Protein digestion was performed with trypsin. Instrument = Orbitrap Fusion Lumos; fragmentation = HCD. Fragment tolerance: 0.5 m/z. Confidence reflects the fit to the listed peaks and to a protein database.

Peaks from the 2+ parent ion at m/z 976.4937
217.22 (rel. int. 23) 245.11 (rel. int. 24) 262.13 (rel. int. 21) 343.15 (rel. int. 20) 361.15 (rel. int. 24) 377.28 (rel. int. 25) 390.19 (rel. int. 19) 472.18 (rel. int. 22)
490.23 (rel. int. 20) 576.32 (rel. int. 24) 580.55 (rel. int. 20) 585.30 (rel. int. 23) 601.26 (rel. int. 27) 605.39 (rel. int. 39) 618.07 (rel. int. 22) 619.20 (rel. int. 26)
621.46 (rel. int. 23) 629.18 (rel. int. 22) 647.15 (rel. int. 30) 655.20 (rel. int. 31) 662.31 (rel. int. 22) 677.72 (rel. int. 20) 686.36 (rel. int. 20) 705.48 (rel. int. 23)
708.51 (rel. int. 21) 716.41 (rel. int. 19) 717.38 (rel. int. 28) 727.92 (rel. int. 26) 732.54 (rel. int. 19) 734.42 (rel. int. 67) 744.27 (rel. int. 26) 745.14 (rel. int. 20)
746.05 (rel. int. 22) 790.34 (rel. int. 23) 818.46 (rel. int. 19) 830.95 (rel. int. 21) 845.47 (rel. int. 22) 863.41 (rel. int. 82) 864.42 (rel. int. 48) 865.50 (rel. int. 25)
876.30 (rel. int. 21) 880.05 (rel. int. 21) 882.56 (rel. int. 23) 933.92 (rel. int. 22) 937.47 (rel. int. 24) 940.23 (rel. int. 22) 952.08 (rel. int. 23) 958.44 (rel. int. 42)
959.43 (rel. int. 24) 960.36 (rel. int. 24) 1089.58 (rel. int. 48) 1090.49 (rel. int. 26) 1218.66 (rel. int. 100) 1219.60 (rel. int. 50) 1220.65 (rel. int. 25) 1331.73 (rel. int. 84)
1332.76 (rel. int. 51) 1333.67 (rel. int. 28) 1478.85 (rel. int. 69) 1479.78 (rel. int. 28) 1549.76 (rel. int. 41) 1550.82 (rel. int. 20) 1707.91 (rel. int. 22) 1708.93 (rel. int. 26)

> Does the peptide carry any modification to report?
The answer is no.

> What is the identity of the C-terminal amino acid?
R = arginine.

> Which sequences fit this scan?
IMSAAFIEILEESQQSR
Conf.: 99%

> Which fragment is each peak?
y10 1218.66, y11 1331.73, y7 or b8 863.41, y12 1478.85, y6 or b7 734.42, y11 isotope 1332.76, y10 isotope 1219.60, y9 1089.58, b9-H2O or y8-H2O 958.44, y13 1549.76, y5 605.39, y6-NH3 or b7-NH3 717.38, y12 isotope 1479.78, y15 isotope 1708.93, y9 isotope 1090.49, b2 or y2-NH3 245.11, b6 621.46, a2 217.22, y15 1707.91, y2 262.13, y13 isotope 1550.82, b7-H2O 716.41, y3 390.19

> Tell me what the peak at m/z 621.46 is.
That's b6 at m/z 621.46, in other words the first 6 residues (IMSAAF), charge 1+.

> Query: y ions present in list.
y2, y3, y5, y9, y10, y11, y12, y13 and y15.

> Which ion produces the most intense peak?
The ion observed at m/z 1218.66 is y10. It represents the last 10 residues (EILEESQQSR), charge 1+.

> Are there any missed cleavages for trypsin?
Missed cleavages: none.